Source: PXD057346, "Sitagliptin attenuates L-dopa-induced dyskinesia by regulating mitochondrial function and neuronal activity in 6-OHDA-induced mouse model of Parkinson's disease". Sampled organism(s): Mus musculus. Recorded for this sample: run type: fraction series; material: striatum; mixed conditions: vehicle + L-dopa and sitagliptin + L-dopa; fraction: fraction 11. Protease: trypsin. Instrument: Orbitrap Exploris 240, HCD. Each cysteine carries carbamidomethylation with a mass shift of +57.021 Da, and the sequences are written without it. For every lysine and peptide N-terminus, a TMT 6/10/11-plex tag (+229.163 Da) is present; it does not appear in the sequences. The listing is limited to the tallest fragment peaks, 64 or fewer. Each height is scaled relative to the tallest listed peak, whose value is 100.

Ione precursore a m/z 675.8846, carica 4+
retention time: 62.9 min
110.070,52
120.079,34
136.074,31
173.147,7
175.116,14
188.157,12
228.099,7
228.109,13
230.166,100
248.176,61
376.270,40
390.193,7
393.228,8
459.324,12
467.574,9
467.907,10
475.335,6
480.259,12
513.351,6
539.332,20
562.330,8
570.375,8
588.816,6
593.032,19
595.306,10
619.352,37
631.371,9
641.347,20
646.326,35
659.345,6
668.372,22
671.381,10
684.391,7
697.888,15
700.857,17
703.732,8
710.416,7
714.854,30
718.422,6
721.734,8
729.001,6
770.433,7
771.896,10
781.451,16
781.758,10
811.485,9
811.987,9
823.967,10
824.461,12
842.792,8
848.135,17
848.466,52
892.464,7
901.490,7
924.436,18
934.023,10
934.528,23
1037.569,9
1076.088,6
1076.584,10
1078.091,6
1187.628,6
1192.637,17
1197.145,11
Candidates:
* YSLSEDKLIRQQIEYK, 99%
Chemical formula: C114[13C]12H205N26[15N]3O35 | Mass error: -13.8 ppm | Intensity explained: 36% | Cleavages seen: 11 of 15 | Observed mass: 2699.509 Da
Assigned peaks: 230.17 [intact tag]; 376.27 [y1]; 136.07 [immonium Y]; 668.37 [y3]; 641.35 [b7²⁺]; 539.33 [y2]; 593.03 [y10³⁺]; 924.44 [b6]; 781.45 [y4]; 697.89 [b8²⁺]; 480.26 [b2]; 823.97 [b10-NH3²⁺]; 671.38 [parent-H2O⁴⁺]; 1037.57 [y6]; 631.37 [y11³⁺]; 393.23 [b1]; 710.42 [y9²⁺]; 588.82 [y7-NH3²⁺]